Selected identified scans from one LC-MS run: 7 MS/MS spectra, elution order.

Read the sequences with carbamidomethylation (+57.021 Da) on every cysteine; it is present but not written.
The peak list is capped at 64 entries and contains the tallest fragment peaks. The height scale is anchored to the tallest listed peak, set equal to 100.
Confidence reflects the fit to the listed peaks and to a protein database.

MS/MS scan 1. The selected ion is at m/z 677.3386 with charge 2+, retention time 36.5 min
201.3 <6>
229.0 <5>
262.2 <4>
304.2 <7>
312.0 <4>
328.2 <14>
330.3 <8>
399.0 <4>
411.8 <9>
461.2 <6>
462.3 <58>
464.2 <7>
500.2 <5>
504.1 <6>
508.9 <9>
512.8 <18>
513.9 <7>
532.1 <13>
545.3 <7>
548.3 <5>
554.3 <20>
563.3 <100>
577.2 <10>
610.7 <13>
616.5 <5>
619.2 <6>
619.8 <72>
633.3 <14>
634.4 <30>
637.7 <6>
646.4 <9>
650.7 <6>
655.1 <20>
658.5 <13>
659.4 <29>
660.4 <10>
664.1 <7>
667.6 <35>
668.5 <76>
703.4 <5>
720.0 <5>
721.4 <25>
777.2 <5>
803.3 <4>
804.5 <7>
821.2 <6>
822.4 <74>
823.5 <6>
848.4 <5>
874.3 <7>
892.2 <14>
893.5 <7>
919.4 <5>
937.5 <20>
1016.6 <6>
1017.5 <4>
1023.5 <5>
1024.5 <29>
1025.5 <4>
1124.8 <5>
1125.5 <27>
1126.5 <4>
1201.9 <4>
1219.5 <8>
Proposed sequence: DITSDTSGDFR[Label:13C(6)]K[Label:13C(6)]
Estimated probability: 99%
Share of listed intensity explained: 70%; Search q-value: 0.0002; Observed mass: 1352.663 Da
Fragment matches:
* 201.3 = a2
* 229.0 = b2
* 312.0 = b3-H2O
* 330.3 = b3
* 399.0 = b4-H2O
* 411.8 = y7++
* 462.3 = y3
* 512.8 = y9++
* 532.1 = b5
* 554.3 = y10-H2O++
* 563.3 = y10++
* 577.2 = y4
* 616.5 = y5-H2O
* 619.8 = y11++
* 633.3 = b6
* 634.4 = y5
* 668.5 = parent-H2O++
* 703.4 = y6-H2O
* 721.4 = y6
* 777.2 = b8
* 804.5 = y7-H2O
* 822.4 = y7
* 823.5 = y7 13C
* 874.3 = b9-H2O
* 892.2 = b9
* 919.4 = y8-H2O
* 937.5 = y8
* 1024.5 = y9
* 1025.5 = y9 13C
* 1125.5 = y10
* 1126.5 = y10 13C

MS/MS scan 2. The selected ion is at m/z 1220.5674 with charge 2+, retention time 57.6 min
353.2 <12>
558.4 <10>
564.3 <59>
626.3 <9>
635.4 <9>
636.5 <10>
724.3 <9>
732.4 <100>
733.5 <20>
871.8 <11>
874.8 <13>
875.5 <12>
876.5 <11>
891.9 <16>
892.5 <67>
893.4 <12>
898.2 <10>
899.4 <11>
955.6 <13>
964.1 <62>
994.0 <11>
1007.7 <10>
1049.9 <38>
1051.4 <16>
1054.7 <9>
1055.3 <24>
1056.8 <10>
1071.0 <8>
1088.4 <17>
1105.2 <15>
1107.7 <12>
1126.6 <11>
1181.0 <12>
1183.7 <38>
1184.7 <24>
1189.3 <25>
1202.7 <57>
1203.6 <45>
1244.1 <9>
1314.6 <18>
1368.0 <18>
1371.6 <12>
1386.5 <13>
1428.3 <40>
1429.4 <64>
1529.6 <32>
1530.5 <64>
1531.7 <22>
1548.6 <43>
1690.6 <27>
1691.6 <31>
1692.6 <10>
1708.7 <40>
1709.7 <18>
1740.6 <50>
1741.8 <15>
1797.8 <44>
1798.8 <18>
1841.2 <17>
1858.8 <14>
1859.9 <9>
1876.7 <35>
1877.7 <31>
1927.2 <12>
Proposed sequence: LLDGDEGPNTGGMGAYCPAPQVSK[Label:13C(6)]
Estimated probability: 99%
Share of listed intensity explained: 68%; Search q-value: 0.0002; Observed mass: 2439.120 Da
Fragment matches:
* 564.3 = y5
* 635.4 = y6
* 732.4 = y7
* 733.5 = y7 13C
* 892.5 = y8
* 899.4 = y18++
* 964.1 = y19++
* 1049.9 = y21++
* 1051.4 = b11-H2O
* 1055.3 = y9
* 1107.7 = y22++
* 1126.6 = y10 or b12
* 1183.7 = y11
* 1184.7 = y11 13C
* 1314.6 = y12 or b14
* 1371.6 = y13
* 1428.3 = y14
* 1529.6 = y15
* 1530.5 = b16-H2O
* 1531.7 = b16-H2O 13C
* 1548.6 = b16
* 1690.6 = b17-H2O
* 1691.6 = b17-NH3
* 1692.6 = b17-NH3 13C
* 1708.7 = b17
* 1709.7 = b17 13C
* 1740.6 = y17
* 1741.8 = y17 13C
* 1797.8 = y18
* 1798.8 = y18 13C
* 1858.8 = b19-H2O
* 1859.9 = b19-H2O 13C
* 1876.7 = b19
* 1877.7 = b19 13C

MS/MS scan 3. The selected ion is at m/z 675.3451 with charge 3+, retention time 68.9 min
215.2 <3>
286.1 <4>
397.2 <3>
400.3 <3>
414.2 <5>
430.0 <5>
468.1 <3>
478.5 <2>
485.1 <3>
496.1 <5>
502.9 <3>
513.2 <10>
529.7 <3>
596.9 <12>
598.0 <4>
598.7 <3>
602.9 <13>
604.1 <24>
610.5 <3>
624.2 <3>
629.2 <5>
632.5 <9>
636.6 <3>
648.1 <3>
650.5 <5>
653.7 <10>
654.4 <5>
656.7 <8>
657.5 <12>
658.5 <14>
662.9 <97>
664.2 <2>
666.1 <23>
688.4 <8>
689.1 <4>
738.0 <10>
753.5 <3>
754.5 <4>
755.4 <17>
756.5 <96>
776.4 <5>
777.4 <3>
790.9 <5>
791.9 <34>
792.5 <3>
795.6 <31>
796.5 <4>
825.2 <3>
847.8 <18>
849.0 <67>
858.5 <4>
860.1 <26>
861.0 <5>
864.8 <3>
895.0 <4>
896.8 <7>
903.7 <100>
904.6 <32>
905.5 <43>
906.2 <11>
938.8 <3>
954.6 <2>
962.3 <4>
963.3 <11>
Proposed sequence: VDINAPDVDVQGPDWHLK[Label:13C(6)]
Estimated probability: 90%
Share of listed intensity explained: 34%; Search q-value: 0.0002; Observed mass: 2023.013 Da
Fragment matches:
* 215.2 = b2
* 513.2 = b5
* 604.1 = y16+++
* 650.5 = y11++
* 756.5 = y13++
* 791.9 = y14++
* 849.0 = y15++
* 858.5 = y7
* 905.5 = y16++
* 963.3 = y17++

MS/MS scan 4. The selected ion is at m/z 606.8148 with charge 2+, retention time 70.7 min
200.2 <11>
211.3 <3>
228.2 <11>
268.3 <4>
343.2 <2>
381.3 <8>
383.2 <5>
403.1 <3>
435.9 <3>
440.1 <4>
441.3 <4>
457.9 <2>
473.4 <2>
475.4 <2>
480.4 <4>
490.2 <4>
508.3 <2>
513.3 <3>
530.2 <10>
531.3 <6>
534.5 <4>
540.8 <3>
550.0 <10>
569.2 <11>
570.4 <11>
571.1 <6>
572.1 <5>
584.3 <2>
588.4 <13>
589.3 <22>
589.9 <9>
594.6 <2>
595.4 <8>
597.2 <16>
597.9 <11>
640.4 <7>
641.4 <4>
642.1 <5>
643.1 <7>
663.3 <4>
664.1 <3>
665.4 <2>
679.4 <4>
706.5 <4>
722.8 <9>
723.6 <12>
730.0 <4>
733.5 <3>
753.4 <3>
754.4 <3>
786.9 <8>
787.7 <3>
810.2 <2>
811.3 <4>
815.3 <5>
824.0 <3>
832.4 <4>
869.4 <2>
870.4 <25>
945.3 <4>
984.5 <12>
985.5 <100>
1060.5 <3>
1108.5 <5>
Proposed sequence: NLDFQDVLDK[Label:13C(6)]
Estimated probability: 99%
Share of listed intensity explained: 47%; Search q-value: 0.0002; Observed mass: 1211.615 Da
Fragment matches:
* 200.2 = a2
* 211.3 = b2-NH3
* 228.2 = b2
* 268.3 = y2
* 343.2 = b3
* 381.3 = y3
* 435.9 = y7++
* 473.4 = b4-NH3
* 480.4 = y4
* 550.0 = y9++
* 595.4 = y5
* 597.9 = parent-H2O++
* 723.6 = y6
* 733.5 = b6
* 832.4 = b7
* 870.4 = y7
* 985.5 = y8
* 1060.5 = b9

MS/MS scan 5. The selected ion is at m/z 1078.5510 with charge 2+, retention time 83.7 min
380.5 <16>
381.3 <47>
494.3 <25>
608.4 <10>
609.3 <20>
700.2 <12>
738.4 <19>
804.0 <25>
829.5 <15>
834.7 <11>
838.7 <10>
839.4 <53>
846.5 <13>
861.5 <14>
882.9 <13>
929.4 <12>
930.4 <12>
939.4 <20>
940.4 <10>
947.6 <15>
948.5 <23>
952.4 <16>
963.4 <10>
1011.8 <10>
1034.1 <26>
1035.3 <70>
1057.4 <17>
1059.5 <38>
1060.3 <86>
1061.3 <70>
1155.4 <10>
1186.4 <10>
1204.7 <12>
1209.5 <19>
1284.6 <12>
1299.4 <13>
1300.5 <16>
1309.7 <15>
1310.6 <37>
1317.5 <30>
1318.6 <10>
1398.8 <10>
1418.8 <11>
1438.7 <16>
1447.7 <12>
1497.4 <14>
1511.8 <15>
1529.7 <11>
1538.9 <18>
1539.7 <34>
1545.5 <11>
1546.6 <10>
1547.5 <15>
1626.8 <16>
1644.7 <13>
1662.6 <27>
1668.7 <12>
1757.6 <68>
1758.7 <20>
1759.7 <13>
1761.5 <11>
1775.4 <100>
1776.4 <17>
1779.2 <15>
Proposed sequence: LFLNETQTQEITEDIPMK[Label:13C(6)]
Estimated probability: 99%
Share of listed intensity explained: 41%; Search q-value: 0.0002; Observed mass: 2155.087 Da
Fragment matches:
* 381.3 = y3
* 494.3 = y4
* 609.3 = y5
* 700.2 = b6-H2O
* 738.4 = y6
* 829.5 = b7-NH3
* 834.7 = y14++
* 839.4 = y7
* 846.5 = b7
* 929.4 = b8-H2O
* 930.4 = b8-NH3
* 947.6 = b8
* 948.5 = y16++
* 952.4 = y8
* 1057.4 = b9-H2O
* 1186.4 = b10-H2O
* 1204.7 = b10
* 1209.5 = y10
* 1300.5 = b11-NH3
* 1310.6 = y11
* 1317.5 = b11
* 1318.6 = b11 13C
* 1418.8 = b12
* 1438.7 = y12
* 1529.7 = b13-H2O
* 1539.7 = y13
* 1547.5 = b13
* 1644.7 = b14-H2O
* 1662.6 = b14
* 1668.7 = y14

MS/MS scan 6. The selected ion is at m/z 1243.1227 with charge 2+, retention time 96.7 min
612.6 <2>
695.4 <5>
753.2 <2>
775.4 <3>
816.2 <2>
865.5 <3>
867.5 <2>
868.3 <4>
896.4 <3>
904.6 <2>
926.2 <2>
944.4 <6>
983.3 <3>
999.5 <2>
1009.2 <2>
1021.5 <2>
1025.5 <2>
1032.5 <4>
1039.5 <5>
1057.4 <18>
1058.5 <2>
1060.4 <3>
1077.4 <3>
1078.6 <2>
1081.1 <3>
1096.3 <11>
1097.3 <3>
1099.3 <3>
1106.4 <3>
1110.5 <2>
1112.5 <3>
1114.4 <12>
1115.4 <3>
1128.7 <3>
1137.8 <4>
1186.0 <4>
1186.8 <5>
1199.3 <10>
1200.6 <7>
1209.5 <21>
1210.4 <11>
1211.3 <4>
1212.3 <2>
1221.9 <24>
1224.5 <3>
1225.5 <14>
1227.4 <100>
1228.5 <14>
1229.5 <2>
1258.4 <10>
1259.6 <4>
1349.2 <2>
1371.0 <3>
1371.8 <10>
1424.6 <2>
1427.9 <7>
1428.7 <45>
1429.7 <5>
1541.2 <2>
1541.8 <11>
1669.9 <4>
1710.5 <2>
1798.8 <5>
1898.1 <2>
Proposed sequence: LMDLDVEQLGIPEQEYSCVIK[Label:13C(6)]
Estimated probability: 99%
Share of listed intensity explained: 68%; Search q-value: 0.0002; Observed mass: 2484.231 Da
Fragment matches:
* 775.4 = y6
* 816.2 = b7
* 926.2 = b8-H2O
* 944.4 = b8
* 1032.5 = y8
* 1039.5 = b9-H2O
* 1057.4 = b9
* 1058.5 = b9 13C
* 1096.3 = b10-H2O
* 1097.3 = b10-H2O 13C
* 1114.4 = b10
* 1115.4 = b10 13C
* 1186.8 = y20++
* 1209.5 = b11-H2O
* 1210.4 = b11-H2O 13C
* 1227.4 = b11
* 1228.5 = b11 13C
* 1258.4 = y10
* 1259.6 = y10 13C
* 1371.8 = y11
* 1428.7 = y12
* 1429.7 = y12 13C
* 1541.8 = y13
* 1669.9 = y14
* 1798.8 = y15

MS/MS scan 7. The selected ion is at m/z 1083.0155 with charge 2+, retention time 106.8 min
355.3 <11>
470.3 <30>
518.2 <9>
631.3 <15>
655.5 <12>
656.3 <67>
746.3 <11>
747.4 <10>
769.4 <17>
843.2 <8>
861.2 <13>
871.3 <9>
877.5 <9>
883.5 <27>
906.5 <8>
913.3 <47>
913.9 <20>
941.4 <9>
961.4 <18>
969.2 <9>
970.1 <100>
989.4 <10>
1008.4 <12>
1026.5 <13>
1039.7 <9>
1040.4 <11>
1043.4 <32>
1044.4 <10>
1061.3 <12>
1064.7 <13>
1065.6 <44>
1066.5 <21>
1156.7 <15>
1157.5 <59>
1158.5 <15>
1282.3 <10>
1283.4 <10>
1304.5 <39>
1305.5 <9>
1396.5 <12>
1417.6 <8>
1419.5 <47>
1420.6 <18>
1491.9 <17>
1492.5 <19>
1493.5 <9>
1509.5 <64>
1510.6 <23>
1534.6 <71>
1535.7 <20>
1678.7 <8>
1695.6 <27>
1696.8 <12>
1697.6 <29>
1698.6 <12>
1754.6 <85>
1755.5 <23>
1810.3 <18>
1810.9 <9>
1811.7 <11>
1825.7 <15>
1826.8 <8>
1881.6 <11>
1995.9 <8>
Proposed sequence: LLLAGYDDFNCNIWDAMK[Label:13C(6)]
Estimated probability: 99%
Share of listed intensity explained: 75%; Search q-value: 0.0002; Observed mass: 2164.016 Da
Fragment matches:
* 355.3 = y3
* 470.3 = y4
* 631.3 = b6
* 656.3 = y5
* 746.3 = b7
* 769.4 = y6
* 843.2 = b8-H2O
* 883.5 = y7
* 913.3 = y15++
* 970.1 = y16++
* 1008.4 = b9
* 1026.5 = y17++ or y8-NH3
* 1043.4 = y8
* 1044.4 = y8 13C
* 1157.5 = y9
* 1158.5 = y9 13C
* 1304.5 = y10
* 1305.5 = y10 13C
* 1396.5 = b12
* 1419.5 = y11
* 1420.6 = y11 13C
* 1492.5 = b13-NH3
* 1493.5 = b13-NH3 13C
* 1509.5 = b13
* 1510.6 = b13 13C
* 1534.6 = y12
* 1535.7 = y12 13C
* 1678.7 = b14-NH3
* 1695.6 = b14
* 1696.8 = b14 13C
* 1697.6 = y13
* 1698.6 = y13 13C
* 1754.6 = y14
* 1755.5 = y14 13C
* 1825.7 = y15
* 1826.8 = y15 13C
* 1995.9 = b17-NH3

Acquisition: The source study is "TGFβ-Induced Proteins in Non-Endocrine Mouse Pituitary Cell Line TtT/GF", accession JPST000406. Origin (species): Mus musculus. Sample conditions: strain: TtT/GF; material: cultured cells; silac mix: vehicle (light) and SB431542 TGFβ receptor I inhibitor (heavy); fraction: fraction 2. The enzyme used for digestion was trypsin. The experiment used LTQ Orbitrap as its mass spectrometer. Fragment tolerance: 0.5 m/z.